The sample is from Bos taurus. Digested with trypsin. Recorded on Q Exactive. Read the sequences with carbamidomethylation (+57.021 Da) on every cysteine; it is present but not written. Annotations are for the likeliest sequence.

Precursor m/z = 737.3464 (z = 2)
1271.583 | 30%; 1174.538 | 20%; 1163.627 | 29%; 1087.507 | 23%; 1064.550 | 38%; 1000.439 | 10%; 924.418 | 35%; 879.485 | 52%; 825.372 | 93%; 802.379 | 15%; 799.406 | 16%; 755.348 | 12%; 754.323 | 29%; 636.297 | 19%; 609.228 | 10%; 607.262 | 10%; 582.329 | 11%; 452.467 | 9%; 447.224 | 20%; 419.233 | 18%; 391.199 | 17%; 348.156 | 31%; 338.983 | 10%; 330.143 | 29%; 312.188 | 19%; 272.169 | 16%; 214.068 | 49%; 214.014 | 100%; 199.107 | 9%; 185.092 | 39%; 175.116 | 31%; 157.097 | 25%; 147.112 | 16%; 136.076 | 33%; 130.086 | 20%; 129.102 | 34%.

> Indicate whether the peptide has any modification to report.
None to report.

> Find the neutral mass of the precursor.
1472.678 Da, found by subtracting 1.00728 from the m/z and multiplying the difference by 2.

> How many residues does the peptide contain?
13 residues.

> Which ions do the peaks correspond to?
imm Y at 136.076; y(1) at 175.116; b(2)-H2O at 185.092; internal PSY-H2O at 330.143; internal PSY at 348.156; internal PSYV at 447.224; y(5) at 607.262; y(11) 2+ at 636.297; y(6) at 754.323; y(7) at 825.372; y(9) at 1087.507; y(10) at 1174.538; y(11) at 1271.583

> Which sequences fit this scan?
TTPSYVAFSDTER
Estimated confidence: almost certain

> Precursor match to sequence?
The calculated value is m/z 737.3464, and the resulting error is -0.1 ppm.

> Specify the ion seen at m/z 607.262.
At m/z 607.262 the ion is y(5), which denotes the last 5 residues (SDTER), charge 1+.

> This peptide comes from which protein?
Heat shock 70 kDa protein 6 (HSPA6, F1MWU9), residues 35 to 47.